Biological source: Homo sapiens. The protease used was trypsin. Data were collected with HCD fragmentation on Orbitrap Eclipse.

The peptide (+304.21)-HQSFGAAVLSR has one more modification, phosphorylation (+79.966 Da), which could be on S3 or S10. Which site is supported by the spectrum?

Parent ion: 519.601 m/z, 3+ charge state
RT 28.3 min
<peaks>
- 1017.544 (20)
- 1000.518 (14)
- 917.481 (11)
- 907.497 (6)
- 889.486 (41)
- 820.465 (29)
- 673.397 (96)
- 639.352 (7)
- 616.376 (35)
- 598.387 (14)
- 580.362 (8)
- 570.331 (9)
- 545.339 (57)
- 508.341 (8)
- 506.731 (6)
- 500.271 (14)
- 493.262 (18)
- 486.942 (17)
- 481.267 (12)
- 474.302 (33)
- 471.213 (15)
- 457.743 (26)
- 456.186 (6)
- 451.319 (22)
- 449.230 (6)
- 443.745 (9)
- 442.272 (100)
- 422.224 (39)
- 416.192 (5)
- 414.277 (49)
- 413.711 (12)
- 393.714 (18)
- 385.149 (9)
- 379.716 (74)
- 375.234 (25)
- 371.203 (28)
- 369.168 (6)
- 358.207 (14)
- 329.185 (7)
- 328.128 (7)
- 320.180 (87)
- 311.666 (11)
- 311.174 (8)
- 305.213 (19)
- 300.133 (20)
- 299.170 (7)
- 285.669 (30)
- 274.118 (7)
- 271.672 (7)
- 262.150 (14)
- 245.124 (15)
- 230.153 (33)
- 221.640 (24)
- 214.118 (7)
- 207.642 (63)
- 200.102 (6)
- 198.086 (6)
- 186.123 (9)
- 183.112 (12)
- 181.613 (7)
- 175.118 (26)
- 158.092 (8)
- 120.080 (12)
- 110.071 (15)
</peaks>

Ion(s) y5 at 545.339, y6 at 616.376 and y7 at 673.397: match for S3, no match for S10. The modification is assigned to S3: (+304.21)-HQS(+79.97)FGAAVLSR.

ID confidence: 99%
Peak identities: 175.12 y1; 262.15 y2; 375.23 y3; 474.30 y4; 545.34 y5; 616.38 y6; 673.40 y7; 820.47 y8; 442.27 b1; 221.64 b1^2+; 570.33 b2; 285.67 b2^2+; 369.17 b3^2+; 471.21 b5^2+; 506.73 b6^2+; 158.09 y1-NH3; 245.12 y2-NH3; 358.21 y3-NH3; 889.49 y9-H3PO4; 1017.54 y10-H3PO4; 639.35 b3-H3PO4; 320.18 b3-H3PO4^2+; 393.71 b4-H3PO4^2+; 422.22 b5-H3PO4^2+; 457.74 b6-H3PO4^2+; 493.26 b7-H3PO4^2+; 414.28 a1; 486.94 precursor-H3PO4^3+; 200.10 internal GAA; 299.17 internal GAAV; 110.07 immonium H; 120.08 immonium F; 305.21 tag ion